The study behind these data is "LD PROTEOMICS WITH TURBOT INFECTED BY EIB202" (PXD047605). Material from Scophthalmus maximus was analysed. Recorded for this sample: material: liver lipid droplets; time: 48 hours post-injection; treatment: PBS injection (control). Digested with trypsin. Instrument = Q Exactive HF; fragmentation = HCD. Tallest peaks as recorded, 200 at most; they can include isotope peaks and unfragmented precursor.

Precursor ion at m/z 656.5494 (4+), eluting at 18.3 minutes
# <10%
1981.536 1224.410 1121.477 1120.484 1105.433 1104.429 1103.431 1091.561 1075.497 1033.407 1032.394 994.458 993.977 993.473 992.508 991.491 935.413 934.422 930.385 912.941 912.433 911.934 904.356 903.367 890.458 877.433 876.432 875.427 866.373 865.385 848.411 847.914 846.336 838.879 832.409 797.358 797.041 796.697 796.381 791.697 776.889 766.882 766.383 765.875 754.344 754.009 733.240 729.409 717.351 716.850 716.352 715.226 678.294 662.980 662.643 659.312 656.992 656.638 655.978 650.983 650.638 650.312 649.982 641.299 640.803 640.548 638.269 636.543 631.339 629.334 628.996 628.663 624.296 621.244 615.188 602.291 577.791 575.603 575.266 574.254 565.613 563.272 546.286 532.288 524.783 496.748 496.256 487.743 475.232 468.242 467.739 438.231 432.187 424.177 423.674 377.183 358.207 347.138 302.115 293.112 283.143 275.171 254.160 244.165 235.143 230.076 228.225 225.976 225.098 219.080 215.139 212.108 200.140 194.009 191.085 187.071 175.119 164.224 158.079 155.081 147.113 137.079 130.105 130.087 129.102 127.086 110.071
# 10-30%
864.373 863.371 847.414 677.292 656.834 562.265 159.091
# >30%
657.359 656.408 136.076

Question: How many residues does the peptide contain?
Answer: 20 amino acid residues.

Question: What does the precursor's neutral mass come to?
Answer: 2622.168 Da. Working: subtract the proton mass 1.00728 from the m/z, then multiply by 4.

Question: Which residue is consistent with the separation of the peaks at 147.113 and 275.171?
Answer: For a gap of 128.058, the match is glutamine (Q), with residue mass 128.059.

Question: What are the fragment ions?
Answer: 110.07 immonium H | 129.10 y1-H2O | 130.09 y1-NH3 | 130.11 y1-H2O iso1 | 136.08 immonium Y | 137.08 immonium Y iso1 | 147.11 y1 | 155.08 b2-CH4SO | 191.09 a2 | 219.08 b2 | 275.17 y2 | 347.14 b3 | 377.18 YVN internal | 577.79 y9^2+ | 621.24 b5-NH3 | 631.34 y5 | 638.27 b5 | 640.55 p-CH4SO^4+ | 640.80 p-CH4SO^4+ iso1 | 650.31 y10-H2O^2+ | 659.31 y10^2+ | 662.64 y15^3+ | 662.98 y15^3+ iso1 | 716.35 y11^2+ | 716.85 y11^2+ iso1 | 717.35 y11^2+ iso2 | 765.88 y12^2+ | 766.38 y12^2+ iso1 | 766.88 y12^2+ iso2 | 847.41 y13^2+ | 847.91 y13^2+ iso1 | 848.41 y13^2+ iso2 | 866.37 b7-CH4SO | 911.93 y14^2+ | 912.43 y14^2+ iso1 | 912.94 y14^2+ iso2 | 930.39 b7 | 993.47 y15^2+ | 993.98 y15^2+ iso1

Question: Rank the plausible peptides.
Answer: M(+15.99)AQQYYEYVNYKEEHVQEQK, 99%

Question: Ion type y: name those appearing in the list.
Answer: y1, y2, y5, y9, y10, y11, y12, y13, y14 and y15.

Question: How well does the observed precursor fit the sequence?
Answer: m/z calculated: 656.5497. Resulting error: -0.4 ppm.

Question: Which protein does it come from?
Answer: Unc-93 homolog B1, TLR signaling regulator (unc93b1, A0A8D3DMM1), residues 192 to 211; it is shared, with other genes numbering 2.

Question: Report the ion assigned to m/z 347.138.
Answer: For m/z 347.138, the assignment is b3: the first 3 residues (MAQ), charge 1+.